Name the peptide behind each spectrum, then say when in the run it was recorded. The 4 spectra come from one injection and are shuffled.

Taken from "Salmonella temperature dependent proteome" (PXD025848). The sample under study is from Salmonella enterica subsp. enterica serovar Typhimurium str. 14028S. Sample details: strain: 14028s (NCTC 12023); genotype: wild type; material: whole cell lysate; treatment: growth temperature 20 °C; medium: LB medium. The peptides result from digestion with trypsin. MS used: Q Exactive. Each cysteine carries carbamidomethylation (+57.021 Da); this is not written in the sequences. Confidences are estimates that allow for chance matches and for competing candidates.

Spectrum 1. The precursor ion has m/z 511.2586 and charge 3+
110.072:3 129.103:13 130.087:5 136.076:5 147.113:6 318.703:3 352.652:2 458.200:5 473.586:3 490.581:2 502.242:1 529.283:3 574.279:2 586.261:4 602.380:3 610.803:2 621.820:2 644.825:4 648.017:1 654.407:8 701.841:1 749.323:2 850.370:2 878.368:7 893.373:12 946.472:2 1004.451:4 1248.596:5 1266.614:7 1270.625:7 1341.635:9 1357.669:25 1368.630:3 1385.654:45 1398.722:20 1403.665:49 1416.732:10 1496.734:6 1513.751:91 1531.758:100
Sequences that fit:
1. DARDQYEIRTHK: 0.99
Peak identities: 110.072 (H immonium), 129.103 (y1-H2O), 130.087 (y1-NH3), 136.076 (Y immonium), 147.113 (y1), 318.703 (y5-H2O 2+), 458.200 (b4), 529.283 (y8-NH3 2+), 574.279 (b9 2+), 586.261 (b5), 654.407 (y5), 749.323 (b6), 850.370 (a7), 878.368 (b7), 1248.596 (b10), 1357.669 (a11), 1368.630 (b11-NH3), 1385.654 (b11), 1398.722 (y11-H2O), 1416.732 (y11), 1531.758 (precursor)
Recorded at 33.2 min

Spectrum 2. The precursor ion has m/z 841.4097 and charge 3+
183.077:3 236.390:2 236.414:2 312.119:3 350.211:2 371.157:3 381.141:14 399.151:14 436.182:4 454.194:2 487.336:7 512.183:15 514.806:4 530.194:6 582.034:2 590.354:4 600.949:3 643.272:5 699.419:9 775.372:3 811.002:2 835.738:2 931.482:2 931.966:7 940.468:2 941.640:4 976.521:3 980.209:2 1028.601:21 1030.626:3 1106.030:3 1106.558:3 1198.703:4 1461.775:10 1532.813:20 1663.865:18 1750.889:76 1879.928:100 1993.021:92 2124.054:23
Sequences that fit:
1. [-17.0265]-QAESMLESMASRIENYPDIKAR: 0.99
Peak identities: 183.077 (b2), 312.119 (b3), 350.211 (y6 2+), 371.157 (a4), 381.141 (b4-H2O), 399.151 (b4), 487.336 (y4), 512.183 (b5-H2O), 530.194 (b5), 643.272 (b6), 699.419 (y6), 835.738 (precursor-NH3 3+), 931.966 (y16-NH3 2+), 940.468 (y16 2+), 976.521 (y8), 1461.775 (y12), 1532.813 (y13), 1663.865 (y14), 1750.889 (y15), 1879.928 (y16), 1993.021 (y17), 2124.054 (y18)
Recorded at 117.7 min

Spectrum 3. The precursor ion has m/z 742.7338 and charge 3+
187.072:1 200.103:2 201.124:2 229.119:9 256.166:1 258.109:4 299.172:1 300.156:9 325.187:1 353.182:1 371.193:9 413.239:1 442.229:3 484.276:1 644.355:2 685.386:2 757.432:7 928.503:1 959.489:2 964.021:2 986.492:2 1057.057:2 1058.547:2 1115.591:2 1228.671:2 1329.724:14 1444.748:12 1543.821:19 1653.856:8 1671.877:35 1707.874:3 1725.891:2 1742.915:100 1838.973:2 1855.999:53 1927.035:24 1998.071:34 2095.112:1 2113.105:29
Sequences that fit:
1. IDAALAQVDTLRSDLGAVQNR: 0.99
Peak identities: 187.072 (int(DA)), 200.103 (int(AQ)), 201.124 (a2), 229.119 (b2), 256.166 (int(AAL)), 258.109 (int(DAA)), 299.172 (int(AQV)), 300.156 (b3), 353.182 (b4-H2O), 371.193 (b4), 484.276 (b5), 757.432 (y7), 928.503 (y17 2+), 959.489 (y9), 964.021 (y18 2+), 1057.057 (y20 2+), 1115.591 (y10), 1228.671 (y11), 1329.724 (y12), 1444.748 (y13), 1543.821 (y14), 1653.856 (y15-H2O), 1671.877 (y15), 1725.891 (y16-NH3), 1742.915 (y16), 1838.973 (y17-NH3), 1855.999 (y17), 1927.035 (y18), 1998.071 (y19), 2113.105 (y20)
Recorded at 102.4 min

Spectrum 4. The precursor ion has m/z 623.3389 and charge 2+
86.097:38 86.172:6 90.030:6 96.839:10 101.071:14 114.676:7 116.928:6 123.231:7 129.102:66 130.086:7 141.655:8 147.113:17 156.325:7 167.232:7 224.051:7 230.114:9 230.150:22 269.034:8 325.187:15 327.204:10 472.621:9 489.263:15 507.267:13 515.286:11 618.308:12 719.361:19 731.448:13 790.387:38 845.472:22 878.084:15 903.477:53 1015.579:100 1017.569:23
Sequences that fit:
1. ITQLATELNDK: 0.99
Peak identities: 86.097 (L/I immonium), 101.071 (Q immonium), 129.102 (y1-H2O), 130.086 (y1-NH3), 147.113 (y1), 325.187 (b3-H2O), 489.263 (y4), 507.267 (y9-H2O 2+), 618.308 (y5), 719.361 (y6), 790.387 (y7), 903.477 (y8)
Recorded at 68.9 min